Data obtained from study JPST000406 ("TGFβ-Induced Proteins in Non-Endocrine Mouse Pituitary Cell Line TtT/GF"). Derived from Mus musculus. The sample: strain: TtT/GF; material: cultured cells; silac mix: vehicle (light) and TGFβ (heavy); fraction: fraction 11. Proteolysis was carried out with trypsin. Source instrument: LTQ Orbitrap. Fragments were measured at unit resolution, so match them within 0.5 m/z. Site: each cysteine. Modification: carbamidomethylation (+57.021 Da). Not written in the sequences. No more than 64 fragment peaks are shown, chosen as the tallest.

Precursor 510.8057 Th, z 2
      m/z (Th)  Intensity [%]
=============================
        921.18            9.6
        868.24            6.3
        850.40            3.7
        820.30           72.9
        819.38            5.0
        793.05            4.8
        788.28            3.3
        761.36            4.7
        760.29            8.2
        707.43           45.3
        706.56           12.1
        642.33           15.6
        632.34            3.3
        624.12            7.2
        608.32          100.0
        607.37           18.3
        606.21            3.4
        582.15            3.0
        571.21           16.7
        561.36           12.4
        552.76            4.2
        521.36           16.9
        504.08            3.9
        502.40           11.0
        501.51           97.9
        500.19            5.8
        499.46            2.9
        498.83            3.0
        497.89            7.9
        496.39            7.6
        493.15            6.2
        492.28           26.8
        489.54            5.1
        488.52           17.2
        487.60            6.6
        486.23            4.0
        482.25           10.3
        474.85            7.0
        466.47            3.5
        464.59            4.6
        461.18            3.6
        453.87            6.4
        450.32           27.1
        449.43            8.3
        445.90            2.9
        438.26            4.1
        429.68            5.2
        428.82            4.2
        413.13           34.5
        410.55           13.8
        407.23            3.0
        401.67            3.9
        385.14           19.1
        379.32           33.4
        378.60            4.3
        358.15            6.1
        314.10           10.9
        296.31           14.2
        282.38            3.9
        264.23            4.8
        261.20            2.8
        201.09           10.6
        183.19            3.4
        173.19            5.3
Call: VTLVSAAPEK(+6.02)
Certainty: 0.99
Modified residues: a heavy SILAC label on K10 | Calculated mass: 1019.5958 Da | Error: +1.0 ppm | Share of listed intensity explained: 63% | Bond coverage: 6 of 9 | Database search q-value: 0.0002 | Protein's organism: Mus musculus
Ions assigned: y3 +PEK(+6.02) at 379.32 | y4 +A at 450.32 | y5 +A at 521.36 | y6 +S at 608.32 | y7 +V at 707.43 | y8 +L at 820.30 | b2 +VT at 201.09 | b3 +L at 314.10 | b4 +V at 413.13 | b5 +S at 500.19 | b6 +A at 571.21 | b7 +A at 642.33 | b2-H2O at 183.19 | b5-H2O at 482.25 | b9-H2O at 850.40 | a2 at 173.19 | a4 at 385.14 | parent-H2O^2 at 501.51